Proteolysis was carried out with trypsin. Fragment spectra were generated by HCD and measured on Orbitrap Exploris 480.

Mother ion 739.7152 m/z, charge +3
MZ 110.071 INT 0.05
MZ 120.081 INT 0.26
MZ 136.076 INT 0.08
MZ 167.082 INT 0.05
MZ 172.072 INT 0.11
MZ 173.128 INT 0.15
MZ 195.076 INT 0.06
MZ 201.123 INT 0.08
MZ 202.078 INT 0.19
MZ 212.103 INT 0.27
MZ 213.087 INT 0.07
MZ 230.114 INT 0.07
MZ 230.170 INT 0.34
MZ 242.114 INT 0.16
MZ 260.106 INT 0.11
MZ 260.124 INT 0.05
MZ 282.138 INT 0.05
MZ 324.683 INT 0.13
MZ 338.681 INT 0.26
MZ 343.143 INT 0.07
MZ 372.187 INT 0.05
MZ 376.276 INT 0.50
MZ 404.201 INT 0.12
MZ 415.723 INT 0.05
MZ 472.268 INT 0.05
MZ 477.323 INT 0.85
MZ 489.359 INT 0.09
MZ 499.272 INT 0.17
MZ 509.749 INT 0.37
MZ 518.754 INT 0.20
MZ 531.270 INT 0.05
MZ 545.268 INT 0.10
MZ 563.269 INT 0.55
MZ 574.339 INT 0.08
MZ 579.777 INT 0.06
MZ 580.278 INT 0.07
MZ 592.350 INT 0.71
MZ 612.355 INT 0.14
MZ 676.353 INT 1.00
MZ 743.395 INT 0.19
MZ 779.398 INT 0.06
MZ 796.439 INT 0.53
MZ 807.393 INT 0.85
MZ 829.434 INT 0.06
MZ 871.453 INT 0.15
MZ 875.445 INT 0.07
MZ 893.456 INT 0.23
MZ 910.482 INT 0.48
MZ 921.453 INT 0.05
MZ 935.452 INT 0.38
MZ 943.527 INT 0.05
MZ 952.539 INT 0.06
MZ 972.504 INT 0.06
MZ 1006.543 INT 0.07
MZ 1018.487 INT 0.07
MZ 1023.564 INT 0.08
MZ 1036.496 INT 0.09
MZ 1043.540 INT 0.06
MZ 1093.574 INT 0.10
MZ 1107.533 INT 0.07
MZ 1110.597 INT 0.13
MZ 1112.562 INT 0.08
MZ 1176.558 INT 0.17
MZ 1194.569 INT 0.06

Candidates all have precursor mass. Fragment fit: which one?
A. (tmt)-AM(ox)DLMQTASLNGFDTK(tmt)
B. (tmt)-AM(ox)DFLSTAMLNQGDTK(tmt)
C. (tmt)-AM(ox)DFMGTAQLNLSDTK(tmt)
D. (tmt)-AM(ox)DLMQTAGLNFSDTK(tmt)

Answer: A
b and y ions matched: 14 for A, 4 for B, 5 for C and 10 for D.

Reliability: 99%
Peaks accounted for:
376.276	y1 +K(tmt)
477.323	y2 +T
592.350	y3 +D
796.439	y5 +GF
910.482	y6 +N
1023.564	y7 +L
1110.597	y8 +S
563.269	b3 +(tmt)-AM(ox)D
676.353	b4 +L
807.393	b5 +M
935.452	b6 +Q
1036.496	b7 +T
1107.533	b8 +A
1194.569	b9 +S
574.339	y3-H2O
893.456	y6-NH3
1006.543	y7-NH3
1093.574	y8-NH3
499.272	b3-CH4SO
612.355	b4-CH4SO
743.395	b5-CH4SO
871.453	b6-CH4SO
972.504	b7-CH4SO
1018.487	b7-H2O
1043.540	b8-CH4SO
1176.558	b9-H2O
779.398	a5
172.072	internal NG
173.128	internal SL-CO
201.123	internal SL
212.103	internal QT-H2O
230.114	internal QT
242.114	internal TAS-H2O
260.106	internal MQ
260.124	internal TAS
372.187	internal SLNG
120.081	immonium F
230.170	whole tag